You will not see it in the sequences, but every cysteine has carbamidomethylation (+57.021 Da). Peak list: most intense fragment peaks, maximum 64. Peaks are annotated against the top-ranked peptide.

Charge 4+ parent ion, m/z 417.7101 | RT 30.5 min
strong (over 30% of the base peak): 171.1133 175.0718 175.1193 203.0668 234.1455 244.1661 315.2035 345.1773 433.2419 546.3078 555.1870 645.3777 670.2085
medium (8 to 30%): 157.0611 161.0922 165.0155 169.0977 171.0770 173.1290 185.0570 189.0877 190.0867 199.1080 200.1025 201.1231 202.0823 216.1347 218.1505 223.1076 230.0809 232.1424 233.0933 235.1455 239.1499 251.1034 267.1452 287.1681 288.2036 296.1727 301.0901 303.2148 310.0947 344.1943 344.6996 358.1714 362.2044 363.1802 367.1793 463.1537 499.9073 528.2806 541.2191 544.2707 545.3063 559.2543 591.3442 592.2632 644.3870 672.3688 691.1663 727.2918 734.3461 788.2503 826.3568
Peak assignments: y3 at 315.2035 | b2 at 171.1133 | y5 at 544.2707 | y2 at 218.1505 | y14^3+ at 499.9073 | y6 at 672.3688 | y2-NH3 at 201.1231
Interpretation: GLSGCHVEGVKNDPAK
Match confidence: highly likely
PTMs: only the fixed ones
Error: +1.0 ppm
Bonds covered: 5 of 15
Source protein: Juvenile hormone binding protein (an0128, Q402D8)
Position in protein: 82-97
Taxon: Bombyx mori
Precursor neutral mass: 1666.811 Da
Order not fixed by the main ion series: G1-L2, S3-V10, N12-D13, A15-K16

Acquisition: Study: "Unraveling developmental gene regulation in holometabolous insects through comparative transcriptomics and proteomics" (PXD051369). The sample was obtained from Bombyx mori. Recorded for this sample: material: whole animal; time: pupa, day 3 post-pupation; stage: pupa. Digestion: trypsin. Spectra were recorded on Orbitrap Exploris 480 using HCD fragmentation.